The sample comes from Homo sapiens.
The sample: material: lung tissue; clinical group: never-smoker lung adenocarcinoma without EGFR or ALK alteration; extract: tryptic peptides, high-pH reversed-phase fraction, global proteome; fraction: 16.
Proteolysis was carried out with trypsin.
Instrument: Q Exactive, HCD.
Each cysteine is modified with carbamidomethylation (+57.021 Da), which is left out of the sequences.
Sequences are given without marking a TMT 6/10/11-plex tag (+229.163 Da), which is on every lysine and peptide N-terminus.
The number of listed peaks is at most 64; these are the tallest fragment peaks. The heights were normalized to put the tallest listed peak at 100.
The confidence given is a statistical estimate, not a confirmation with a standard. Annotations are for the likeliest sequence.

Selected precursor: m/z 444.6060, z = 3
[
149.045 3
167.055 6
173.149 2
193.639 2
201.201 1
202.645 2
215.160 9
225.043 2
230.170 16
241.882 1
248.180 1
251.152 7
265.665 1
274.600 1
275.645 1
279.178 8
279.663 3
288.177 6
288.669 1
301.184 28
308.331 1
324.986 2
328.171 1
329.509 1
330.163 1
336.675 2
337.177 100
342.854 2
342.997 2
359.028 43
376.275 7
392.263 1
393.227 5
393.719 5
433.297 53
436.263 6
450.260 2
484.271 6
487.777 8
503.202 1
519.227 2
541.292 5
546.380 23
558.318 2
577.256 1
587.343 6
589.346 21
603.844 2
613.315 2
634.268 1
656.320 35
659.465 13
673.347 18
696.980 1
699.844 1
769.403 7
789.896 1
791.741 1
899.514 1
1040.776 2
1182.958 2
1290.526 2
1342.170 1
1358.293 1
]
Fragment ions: 376.275: y1 | 433.297: y2 | 546.380: y3 | 659.465: y4 | 193.639: b1^2 | 251.152: b2^2 | 558.318: b3 | 279.663: b3^2 | 673.347: b4 | 337.177: b4^2 | 393.719: b5^2 | 899.514: b6 | 450.260: b6^2 | 484.271: b2-NH3 | 541.292: b3-NH3 | 656.320: b4-NH3 | 328.171: b4-H2O^2 | 769.403: b5-NH3 | 230.170: whole tag
Shortlist:
- RDGDILGK - 99%
Modifications: only the fixed ones
Elemental formula: C52[13C]8H104N14[15N]2O17
Monoisotopic mass: 1330.7974 Da
Matched intensity: 61%
Backbone bonds with an ion: 7 of 7
Source protein: 10 kDa heat shock protein, mitochondrial (HSPE1, P61604)
Protein positions: 92-99
Species: Homo sapiens
Precursor neutral mass: 1330.796 Da
Order not fixed by the main ion series: none